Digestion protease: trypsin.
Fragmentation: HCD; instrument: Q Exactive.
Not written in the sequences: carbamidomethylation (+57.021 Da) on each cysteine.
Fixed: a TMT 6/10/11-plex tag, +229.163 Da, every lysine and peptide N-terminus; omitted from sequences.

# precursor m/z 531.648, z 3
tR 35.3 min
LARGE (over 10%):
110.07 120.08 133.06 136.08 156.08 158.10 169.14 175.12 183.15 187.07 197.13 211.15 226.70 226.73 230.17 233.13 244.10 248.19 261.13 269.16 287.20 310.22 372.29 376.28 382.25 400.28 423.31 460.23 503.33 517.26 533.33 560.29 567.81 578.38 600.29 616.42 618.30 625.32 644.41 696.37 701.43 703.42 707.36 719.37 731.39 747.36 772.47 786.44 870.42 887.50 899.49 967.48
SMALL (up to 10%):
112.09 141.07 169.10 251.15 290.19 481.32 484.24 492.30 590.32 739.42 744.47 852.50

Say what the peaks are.
* 156.08 = y1 +H
* 269.16 = y2 +L
* 382.25 = y3 +I
* 481.32 = y4 +V
* 578.38 = y5 +P
* 287.20 = b1 +G
* 400.28 = b2 +I
* 644.41 = b4 +ML
* 701.43 = b5 +G
* 772.47 = b6 +A
* 887.50 = b7 +D
* 251.15 = y2-H2O
* 372.29 = a2
* 503.33 = a3
* 616.42 = a4
* 744.47 = a6
* 244.10 = internal GAD
* 310.22 = internal PVI
* 423.31 = internal PVIL
* 110.07 = imm. H
* 230.17 = whole tag

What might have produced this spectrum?
GIMLGADQPVILH
Reliability: almost certain, 99%

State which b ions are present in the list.
b1, b2, b4, b5, b6 and b7.

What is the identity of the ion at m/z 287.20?
The ion at m/z 287.20 is b1, corresponding to the first residue (G), charge 1+.

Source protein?
Malate dehydrogenase 1, cytoplasmic (MDH1, P93819), residues 28 to 40; number of other genes with the same peptide: 6.

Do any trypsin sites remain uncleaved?
No missed sites.